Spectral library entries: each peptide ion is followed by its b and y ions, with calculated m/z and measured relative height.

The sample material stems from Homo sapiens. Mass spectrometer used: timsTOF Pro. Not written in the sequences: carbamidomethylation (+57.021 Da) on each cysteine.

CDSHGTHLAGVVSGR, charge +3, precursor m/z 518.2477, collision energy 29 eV
276.065 11 b2
319.172 16 y3
363.097 35 b3
398.146 33 b7^2
418.241 21 y4
454.688 33 b8^2
490.206 33 b9^2
500.156 14 b4
517.309 46 y5
518.717 27 b10^2
527.294 28 y11^2
557.177 13 b5
574.331 100 y6
595.823 33 y12^2
639.339 24 y13^2
645.368 62 y7
658.225 24 b6
696.853 21 y14^2
758.452 22 y8
795.284 12 b7
895.511 22 y9

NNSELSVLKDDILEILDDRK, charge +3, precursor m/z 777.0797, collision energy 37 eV
229.093 83 b2
303.214 47 y2
316.125 70 b3
323.680 28 y5^2
380.222 49 y6^2
418.241 55 y3
444.743 50 y7^2
445.168 66 b4
501.285 47 y8^2
533.268 55 y4
550.783 33 b10^2
558.252 89 b5
608.296 62 b11^2
646.352 71 y5
664.838 62 b12^2
721.380 29 b13^2
736.901 37 y12^2
744.352 87 b7
759.436 94 y6
785.902 35 b14^2
793.443 71 y13^2
842.978 29 y14^2
857.436 11 b8
886.494 46 y15^2
888.479 78 y7
943.036 78 y16^2
1001.563 23 y8
1007.557 24 y17^2
1051.073 100 y18^2
1328.669 21 b12
1570.796 69 b14

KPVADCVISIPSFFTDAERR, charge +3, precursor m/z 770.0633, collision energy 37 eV
226.155 45 b2
266.154 46 y4^2
325.223 29 b3
396.261 20 b4
442.239 80 b8^2
485.755 43 b9^2
511.287 27 b5
531.300 9 y4
613.302 41 y10^2
669.844 35 y11^2
671.318 30 b6
713.360 27 y12^2
747.374 22 y6
769.902 8 y13^2
770.387 100 b7
819.436 52 y14^2
883.471 21 b8
899.451 41 y15^2
956.965 17 y16^2
970.503 62 b9
989.485 18 b18^2
992.483 30 y17^2
1042.017 29 y18^2
1067.536 38 b19^2
1083.587 17 b10
1090.544 66 y19^2
1225.596 8 y10

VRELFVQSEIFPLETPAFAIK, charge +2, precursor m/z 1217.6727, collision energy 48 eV
478.302 67 y4
549.340 26 y5
747.440 67 y7
989.567 100 y9
1086.619 100 y10
1201.658 26 b10

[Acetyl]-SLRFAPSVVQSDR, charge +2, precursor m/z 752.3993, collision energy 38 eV
399.235 42 b3
505.237 100 y4
617.341 77 b5
790.405 77 y7
999.562 45 b9

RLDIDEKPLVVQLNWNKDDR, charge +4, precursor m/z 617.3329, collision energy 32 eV
270.192 41 b2
290.146 36 y2
385.219 100 b3
405.173 22 y3
417.199 23 y6^2
484.264 61 b8^2
498.303 99 b4
533.268 33 y4
540.806 43 b9^2
590.340 64 b10^2
594.791 33 y9^2
613.330 59 b5
639.874 50 b11^2
644.326 51 y10^2
647.311 40 y5
693.860 42 y11^2
703.904 38 b12^2
742.373 42 b6
750.402 24 y12^2
798.928 52 y13^2
833.390 93 y6
870.468 35 b7
947.433 22 y7
1060.517 36 y8
1080.605 11 b9
1188.576 21 y9
1287.644 9 y10

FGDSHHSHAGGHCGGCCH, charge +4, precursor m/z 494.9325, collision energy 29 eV
316.107 52 y2
407.156 36 b4
444.139 100 y7^2
453.186 55 b8^2
472.650 34 y8^2
476.138 41 y3
501.160 42 y9^2
517.215 43 b10^2
533.159 38 y4
536.679 43 y10^2
544.215 96 b5
590.181 78 y5
605.208 33 y11^2
648.724 63 y12^2
694.271 25 b13^2
750.212 19 y6
785.783 53 y14^2
1001.313 53 y9
1072.351 31 y10

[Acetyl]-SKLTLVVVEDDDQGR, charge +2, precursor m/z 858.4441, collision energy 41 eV
258.145 48 b2
360.199 13 y3
371.229 58 b3
472.277 100 b4
590.253 8 y5
933.391 16 y8
1032.459 14 y9
1244.612 26 y11
1345.659 32 y12
1541.769 21 b14

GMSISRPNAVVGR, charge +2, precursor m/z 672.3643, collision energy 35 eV
276.101 78 b3
331.209 25 y3
389.185 41 b4
430.277 26 y4
476.217 16 b5
501.314 29 y5
615.357 52 y6
632.318 30 b6
712.410 100 y7
729.371 14 b7
843.414 30 b8
914.451 17 b9
1013.520 28 b10
1169.609 26 b12

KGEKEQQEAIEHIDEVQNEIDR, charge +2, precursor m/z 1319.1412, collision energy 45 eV
403.230 20 y3
443.261 100 b4
700.362 46 b6
1117.512 58 y9
1230.596 40 y10